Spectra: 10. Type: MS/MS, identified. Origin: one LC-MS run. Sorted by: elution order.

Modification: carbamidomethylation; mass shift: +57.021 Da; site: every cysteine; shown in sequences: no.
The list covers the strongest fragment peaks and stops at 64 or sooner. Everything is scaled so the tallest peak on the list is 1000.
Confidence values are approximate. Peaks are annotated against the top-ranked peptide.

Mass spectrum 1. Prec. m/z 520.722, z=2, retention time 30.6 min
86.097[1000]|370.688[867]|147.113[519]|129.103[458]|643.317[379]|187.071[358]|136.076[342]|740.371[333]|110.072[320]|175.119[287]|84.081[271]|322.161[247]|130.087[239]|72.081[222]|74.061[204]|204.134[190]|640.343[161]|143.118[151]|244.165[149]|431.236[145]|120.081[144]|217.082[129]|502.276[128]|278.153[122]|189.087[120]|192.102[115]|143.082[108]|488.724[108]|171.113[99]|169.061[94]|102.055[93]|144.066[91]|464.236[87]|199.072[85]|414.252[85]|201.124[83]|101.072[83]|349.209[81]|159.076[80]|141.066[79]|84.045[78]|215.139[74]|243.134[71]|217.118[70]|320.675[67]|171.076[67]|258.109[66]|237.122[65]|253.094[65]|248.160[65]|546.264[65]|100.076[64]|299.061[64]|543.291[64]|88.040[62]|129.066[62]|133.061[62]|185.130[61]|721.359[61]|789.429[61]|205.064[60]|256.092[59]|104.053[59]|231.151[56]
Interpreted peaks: 147.113 y1 +K; 248.160 y2 +T; 349.209 y3 +T; 464.236 y4 +D; 721.359 y6 +AW; 205.064 b2 +M(+15.99)G; 129.103 y1-H2O; 130.087 y1-NH3; 141.066 b2-CH4SO; 256.092 b3-CH4SO; 488.724 p-CH4SO++; 74.061 Imm-T; 84.081 Imm-K-NH3; 88.040 Imm-D; 104.053 Imm-M
Likeliest peptide: M(+15.99)GDAWDTTK [0.90]
PTMs: oxidation on M1
Calculated monoisotopic mass: 1039.4281 Da
Matched intensity: 23%
Measured neutral mass: 1039.429 Da

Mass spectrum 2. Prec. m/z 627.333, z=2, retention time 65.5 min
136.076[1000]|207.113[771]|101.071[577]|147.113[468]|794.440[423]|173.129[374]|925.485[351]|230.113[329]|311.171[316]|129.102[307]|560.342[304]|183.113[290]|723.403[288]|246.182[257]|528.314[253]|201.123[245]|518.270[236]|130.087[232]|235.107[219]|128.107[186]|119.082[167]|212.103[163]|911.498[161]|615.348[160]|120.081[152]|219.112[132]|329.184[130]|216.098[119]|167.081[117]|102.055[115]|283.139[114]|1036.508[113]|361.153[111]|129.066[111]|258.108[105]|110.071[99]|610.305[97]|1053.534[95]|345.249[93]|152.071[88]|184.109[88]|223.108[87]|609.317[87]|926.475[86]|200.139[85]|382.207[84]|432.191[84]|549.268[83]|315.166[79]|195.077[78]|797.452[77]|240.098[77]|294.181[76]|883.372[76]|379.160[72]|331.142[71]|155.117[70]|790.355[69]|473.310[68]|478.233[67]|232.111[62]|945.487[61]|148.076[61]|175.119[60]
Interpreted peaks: 147.113 y1 +K; 246.182 y2 +V; 345.249 y3 +V; 473.310 y4 +Q; 560.342 y5 +S; 723.403 y6 +Y; 794.440 y7 +A; 925.485 y8 +M; 1053.534 y9 +Q; 201.123 b2 +VT; 329.184 b3 +Q; 129.102 y1-H2O; 130.087 y1-NH3; 1036.508 y9-NH3; 518.270 y9-H2O++; 183.113 b2-H2O; 311.171 b3-H2O; 173.129 a2; 207.113 internal-AY-CO; 212.103 internal-TQ-H2O; 216.098 internal-SQ; 230.113 internal-TQ; 235.107 internal-AY; 315.166 internal-SQV; 331.142 internal-QMA; 361.153 internal-TQM; 379.160 internal-YSQ; 432.191 internal-TQMA; 478.233 internal-YSQV; 101.071 Imm-Q; 136.076 Imm-Y
Likeliest peptide: VTQMAYSQVVK [0.99]
PTMs: none
Calculated monoisotopic mass: 1252.6486 Da
Matched intensity: 71%
Measured neutral mass: 1252.651 Da

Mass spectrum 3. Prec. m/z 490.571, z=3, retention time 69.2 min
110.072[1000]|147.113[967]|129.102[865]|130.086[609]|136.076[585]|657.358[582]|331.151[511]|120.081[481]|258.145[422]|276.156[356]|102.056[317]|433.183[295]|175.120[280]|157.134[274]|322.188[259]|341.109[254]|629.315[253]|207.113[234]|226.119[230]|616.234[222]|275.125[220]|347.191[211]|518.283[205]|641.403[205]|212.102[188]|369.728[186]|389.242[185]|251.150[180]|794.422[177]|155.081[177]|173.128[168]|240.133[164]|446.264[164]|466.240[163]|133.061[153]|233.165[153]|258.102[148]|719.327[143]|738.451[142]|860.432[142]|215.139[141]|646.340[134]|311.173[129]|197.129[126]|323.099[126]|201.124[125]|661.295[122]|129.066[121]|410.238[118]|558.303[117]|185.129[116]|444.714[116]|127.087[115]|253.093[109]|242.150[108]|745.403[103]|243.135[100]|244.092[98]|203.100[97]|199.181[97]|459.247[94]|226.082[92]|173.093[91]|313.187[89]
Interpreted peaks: 147.113 y1 +K; 276.156 y2 +E; 389.242 y3 +L; 518.283 y4 +E; 646.340 y5 +Q; 745.403 y6 +V; 860.432 y7 +D; 129.102 y1-H2O; 130.086 y1-NH3; 258.145 y2-H2O; 629.315 y5-NH3; 433.183 b4-CH4SO; 661.295 b6-CH4SO; 102.056 Imm-E; 110.072 Imm-H
Likeliest peptide: M(+15.99)PDHLDVQELEK [0.99]
PTMs: oxidation on M1
Calculated monoisotopic mass: 1468.6868 Da
Matched intensity: 39%
Measured neutral mass: 1468.691 Da

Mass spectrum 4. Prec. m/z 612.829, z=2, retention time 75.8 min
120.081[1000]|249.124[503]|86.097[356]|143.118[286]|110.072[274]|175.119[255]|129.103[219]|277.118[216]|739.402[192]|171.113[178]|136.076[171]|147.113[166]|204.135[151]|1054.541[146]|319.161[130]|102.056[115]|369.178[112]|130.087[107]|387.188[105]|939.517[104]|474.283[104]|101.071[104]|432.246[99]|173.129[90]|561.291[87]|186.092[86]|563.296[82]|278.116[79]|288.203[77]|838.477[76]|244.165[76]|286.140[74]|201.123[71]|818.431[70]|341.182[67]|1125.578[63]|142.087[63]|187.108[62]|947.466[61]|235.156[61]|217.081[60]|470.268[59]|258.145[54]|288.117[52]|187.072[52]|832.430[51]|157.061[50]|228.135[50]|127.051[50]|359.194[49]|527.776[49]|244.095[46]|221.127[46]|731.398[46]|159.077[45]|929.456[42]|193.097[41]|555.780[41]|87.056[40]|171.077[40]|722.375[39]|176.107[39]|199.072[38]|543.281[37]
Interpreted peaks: 175.119 y1 +R; 288.203 y2 +L; 474.283 y3 +W; 739.402 y5 +QH; 838.477 y6 +V; 939.517 y7 +T; 1054.541 y8 +D; 527.776 y8++; 1125.578 y9 +A; 563.296 y9++; 171.113 b2 +VA; 286.140 b3 +D; 387.188 b4 +T; 722.375 y5-NH3; 369.178 b4-H2O; 143.118 a2; 258.145 a3; 359.194 a4; 288.117 internal-ADT; 86.097 Imm-L/I; 101.071 Imm-Q; 110.072 Imm-H
Likeliest peptide: VADTVQHWLR [0.99]
PTMs: none
Calculated monoisotopic mass: 1223.6411 Da
Matched intensity: 38%
Measured neutral mass: 1223.643 Da

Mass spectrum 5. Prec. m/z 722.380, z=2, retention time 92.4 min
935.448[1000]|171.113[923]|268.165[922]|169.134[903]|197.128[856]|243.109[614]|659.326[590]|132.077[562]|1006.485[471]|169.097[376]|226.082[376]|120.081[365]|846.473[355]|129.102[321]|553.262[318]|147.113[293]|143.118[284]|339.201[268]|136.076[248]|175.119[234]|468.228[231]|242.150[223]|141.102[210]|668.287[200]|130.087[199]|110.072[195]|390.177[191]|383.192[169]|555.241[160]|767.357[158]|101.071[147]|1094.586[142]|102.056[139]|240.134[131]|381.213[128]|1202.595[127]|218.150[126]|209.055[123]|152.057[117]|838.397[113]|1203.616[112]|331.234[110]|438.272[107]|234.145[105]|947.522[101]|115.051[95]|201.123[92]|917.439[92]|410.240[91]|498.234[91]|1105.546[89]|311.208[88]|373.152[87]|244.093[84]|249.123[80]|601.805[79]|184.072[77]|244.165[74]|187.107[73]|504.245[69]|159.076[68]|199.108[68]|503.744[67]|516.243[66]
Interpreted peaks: 147.113 y1 +K; 234.145 y2 +S; 381.213 y3 +F; 553.262 y5 +GD; 668.287 y6 +D; 767.357 y7 +V; 838.397 y8 +A; 935.448 y9 +P; 468.228 y9++; 1006.485 y10 +A; 503.744 y10++; 1105.546 y11 +V; 1202.595 y12 +P; 601.805 y12++; 171.113 b2 +VA; 242.150 b3 +A; 339.201 b4 +P; 438.272 b5 +V; 129.102 y1-H2O; 130.087 y1-NH3; 917.439 y9-H2O; 143.118 a2; 311.208 a4; 240.134 internal-AAP; 268.165 internal-APV; 383.192 internal-PAVD; 555.241 internal-PAVDGD; 120.081 Imm-F; 504.245 y10++ isotope
Likeliest peptide: VAAPVAPAVDGDFSK [0.99]
PTMs: none
Calculated monoisotopic mass: 1442.7405 Da
Matched intensity: 49%
Measured neutral mass: 1442.745 Da

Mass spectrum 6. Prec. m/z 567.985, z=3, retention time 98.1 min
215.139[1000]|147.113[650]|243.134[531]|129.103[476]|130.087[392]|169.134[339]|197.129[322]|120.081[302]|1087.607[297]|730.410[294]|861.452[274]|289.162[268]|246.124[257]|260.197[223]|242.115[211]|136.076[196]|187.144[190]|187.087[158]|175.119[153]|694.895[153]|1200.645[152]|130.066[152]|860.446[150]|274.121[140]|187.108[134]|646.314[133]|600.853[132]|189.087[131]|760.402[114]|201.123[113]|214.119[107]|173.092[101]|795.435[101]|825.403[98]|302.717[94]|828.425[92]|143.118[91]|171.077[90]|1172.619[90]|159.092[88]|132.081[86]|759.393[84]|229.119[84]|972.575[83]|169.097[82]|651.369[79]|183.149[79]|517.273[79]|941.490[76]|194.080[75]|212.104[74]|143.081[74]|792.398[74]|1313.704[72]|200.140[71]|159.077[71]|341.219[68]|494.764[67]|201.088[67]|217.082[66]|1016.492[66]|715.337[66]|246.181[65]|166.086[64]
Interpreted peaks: 147.113 y1 +K; 260.197 y2 +L; 187.144 y3++ +L; 972.575 y8; 1087.607 y9 +D; 600.853 y10++ +I; 651.369 y11++ +T; 694.895 y12++ +S; 730.410 y13++ +A; 243.134 b2 +LE; 129.103 y1-H2O; 130.087 y1-NH3; 215.139 a2; 341.219 internal-NLL
Likeliest peptide: LEASTIDTERVNLLK [0.99]
PTMs: none
Calculated monoisotopic mass: 1700.9309 Da
Matched intensity: 42%
Measured neutral mass: 1700.933 Da

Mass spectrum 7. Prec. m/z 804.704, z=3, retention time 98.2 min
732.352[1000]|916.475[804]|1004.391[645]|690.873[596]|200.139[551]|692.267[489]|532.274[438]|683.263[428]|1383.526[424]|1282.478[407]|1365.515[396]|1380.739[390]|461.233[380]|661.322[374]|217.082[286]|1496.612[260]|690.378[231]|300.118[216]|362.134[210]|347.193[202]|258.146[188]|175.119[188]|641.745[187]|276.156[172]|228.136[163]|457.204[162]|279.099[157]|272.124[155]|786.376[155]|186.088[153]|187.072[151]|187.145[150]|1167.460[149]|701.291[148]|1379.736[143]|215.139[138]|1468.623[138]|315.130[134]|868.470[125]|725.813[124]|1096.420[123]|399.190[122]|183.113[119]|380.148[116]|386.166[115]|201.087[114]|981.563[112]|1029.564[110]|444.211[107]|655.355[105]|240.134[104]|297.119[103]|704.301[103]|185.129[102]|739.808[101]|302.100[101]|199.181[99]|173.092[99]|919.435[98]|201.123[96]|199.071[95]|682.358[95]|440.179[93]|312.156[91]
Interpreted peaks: 276.156 y2 +EK; 347.193 y3 +A; 461.233 y4 +N; 532.274 y5 +A; 661.322 y6 +E; 732.352 y7 +A; 916.475 y9 +LA; 1029.564 y10 +L; 187.072 b2 +AD; 302.100 b3 +D; 701.291 b6 +ENR; 1004.391 b9 +SSE; 1167.460 b10 +Y; 1282.478 b11 +D; 641.745 b11++; 1383.526 b12 +T; 692.267 b12++; 1496.612 b13 +L; 258.146 y2-H2O; 444.211 y4-NH3; 786.376 y8-NH3; 1365.515 b12-H2O; 739.808 b13-H2O++; 1468.623 a13; 173.092 internal-AE-CO; 185.129 internal-LA; 186.088 internal-AN; 187.145 internal-TL-CO; 199.071 internal-SE-H2O; 201.087 internal-AE; 215.139 internal-TL; 217.082 internal-SE; 272.124 internal-AAE; 279.099 internal-YD; 297.119 internal-EAN-H2O; 315.130 internal-EAN; 362.134 internal-SEY-H2O; 380.148 internal-SEY; 386.166 internal-AEAN
Likeliest peptide: ADDENRSSEYDTLLAAEANAEK [0.99]
PTMs: none
Calculated monoisotopic mass: 2411.0725 Da
Matched intensity: 67%
Measured neutral mass: 2411.090 Da

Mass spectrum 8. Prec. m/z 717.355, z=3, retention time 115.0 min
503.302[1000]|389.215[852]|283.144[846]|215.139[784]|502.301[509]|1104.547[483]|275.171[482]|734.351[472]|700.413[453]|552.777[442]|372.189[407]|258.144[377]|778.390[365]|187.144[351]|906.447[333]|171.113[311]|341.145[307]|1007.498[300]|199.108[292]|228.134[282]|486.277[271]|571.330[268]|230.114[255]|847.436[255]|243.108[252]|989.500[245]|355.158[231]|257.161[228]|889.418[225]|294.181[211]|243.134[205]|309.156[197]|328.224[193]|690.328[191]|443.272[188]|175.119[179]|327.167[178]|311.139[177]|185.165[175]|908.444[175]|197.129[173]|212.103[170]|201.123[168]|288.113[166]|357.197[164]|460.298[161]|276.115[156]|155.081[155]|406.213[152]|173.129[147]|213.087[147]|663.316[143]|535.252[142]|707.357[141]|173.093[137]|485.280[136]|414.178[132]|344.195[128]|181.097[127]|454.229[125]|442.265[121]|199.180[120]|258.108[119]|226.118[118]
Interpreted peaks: 275.171 y2 +QK; 406.213 y3 +M; 535.252 y4 +E; 663.316 y5 +Q; 734.351 y6 +A; 847.436 y7 +L; 243.134 b2 +IE; 257.161 y2-H2O; 258.144 y2-NH3; 454.229 b4-H2O; 215.139 a2
Likeliest peptide: IEQTYLGPADSQLAQEMQK [0.90]
PTMs: none
Calculated monoisotopic mass: 2149.0361 Da
Matched intensity: 19%
Measured neutral mass: 2149.043 Da

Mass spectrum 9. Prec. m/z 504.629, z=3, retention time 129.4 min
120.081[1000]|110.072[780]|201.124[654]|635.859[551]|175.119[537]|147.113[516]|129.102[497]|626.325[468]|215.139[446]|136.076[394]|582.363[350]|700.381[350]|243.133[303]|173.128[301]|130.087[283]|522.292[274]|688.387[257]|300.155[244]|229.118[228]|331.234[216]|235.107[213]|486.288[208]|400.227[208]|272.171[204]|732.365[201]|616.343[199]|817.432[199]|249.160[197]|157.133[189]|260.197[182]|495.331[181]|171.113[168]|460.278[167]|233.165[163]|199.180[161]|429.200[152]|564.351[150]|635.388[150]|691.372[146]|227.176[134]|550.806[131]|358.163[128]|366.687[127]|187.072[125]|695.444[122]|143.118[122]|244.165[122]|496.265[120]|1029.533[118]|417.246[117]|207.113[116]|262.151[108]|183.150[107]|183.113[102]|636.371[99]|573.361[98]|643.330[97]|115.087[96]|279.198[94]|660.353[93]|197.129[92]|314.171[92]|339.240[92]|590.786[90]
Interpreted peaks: 147.113 y1 +K; 260.197 y2 +L; 331.234 y3 +A; 460.278 y4 +E; 573.361 y5 +L; 688.387 y6 +D; 817.432 y7 +E; 339.240 b3 +KPI; 495.331 b5 +GV; 582.363 b6 +S; 695.444 b7 +L; 129.102 y1-H2O; 130.087 y1-NH3; 564.351 b6-H2O
Likeliest peptide: KPIGVSLEDLEALK [0.99]
PTMs: none
Calculated monoisotopic mass: 1510.8607 Da
Matched intensity: 22%
Measured neutral mass: 1510.865 Da

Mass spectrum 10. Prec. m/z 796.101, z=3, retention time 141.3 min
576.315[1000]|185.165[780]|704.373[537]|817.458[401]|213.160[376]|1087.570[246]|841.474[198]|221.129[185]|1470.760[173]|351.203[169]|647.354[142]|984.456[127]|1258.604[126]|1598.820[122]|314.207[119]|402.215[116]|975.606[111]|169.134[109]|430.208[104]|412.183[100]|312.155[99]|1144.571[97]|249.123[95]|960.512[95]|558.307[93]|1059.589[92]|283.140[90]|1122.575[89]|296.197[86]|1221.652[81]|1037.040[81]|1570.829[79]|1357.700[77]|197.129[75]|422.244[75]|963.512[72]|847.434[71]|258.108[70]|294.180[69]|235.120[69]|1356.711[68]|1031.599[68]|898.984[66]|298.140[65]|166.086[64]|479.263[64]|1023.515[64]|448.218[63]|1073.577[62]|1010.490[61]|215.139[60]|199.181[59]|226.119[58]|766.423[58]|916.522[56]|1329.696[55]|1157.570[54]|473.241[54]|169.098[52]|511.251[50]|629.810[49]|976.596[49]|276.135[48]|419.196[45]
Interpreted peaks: 294.180 y2 +FK; 351.203 y3 +G; 422.244 y4 +A; 479.263 y5 +G; 576.315 y6 +P; 647.354 y7 +A; 704.373 y8 +G; 817.458 y9 +L; 916.522 y10 +V; 841.474 y17++; 898.984 y18++ +D; 963.512 y19++ +E; 1037.040 y20++ +F; 1087.570 y21++ +T; 213.160 b2 +VI; 314.207 b3 +T; 960.512 b8; 1059.589 b9 +V; 1356.711 b12 +PAE; 1470.760 b13 +N; 296.197 b3-H2O; 185.165 a2; 169.098 internal-PA; 169.134 internal-VP-CO; 197.129 internal-VP; 215.139 internal-IT; 221.129 internal-TF-CO; 226.119 internal-GAP; 249.123 internal-TF; 276.135 internal-AGF; 283.140 internal-GAPG; 298.140 internal-PAE; 412.183 internal-PAEN; 430.208 internal-PGAGF; 511.251 internal-PAENV
Likeliest peptide: VITFEDVRVPAENVLGAPGAGFK [0.99]
PTMs: none
Calculated monoisotopic mass: 2385.2692 Da
Matched intensity: 73%
Measured neutral mass: 2385.281 Da

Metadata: Organisms in this study: Caenorhabditis elegans and Homo sapiens. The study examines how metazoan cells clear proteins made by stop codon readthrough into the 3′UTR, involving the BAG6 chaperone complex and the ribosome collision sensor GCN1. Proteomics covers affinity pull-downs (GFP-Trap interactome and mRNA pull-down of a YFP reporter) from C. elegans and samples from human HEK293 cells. For digestion, trypsin was used. Instrument: Q Exactive HF (fragmentation by HCD).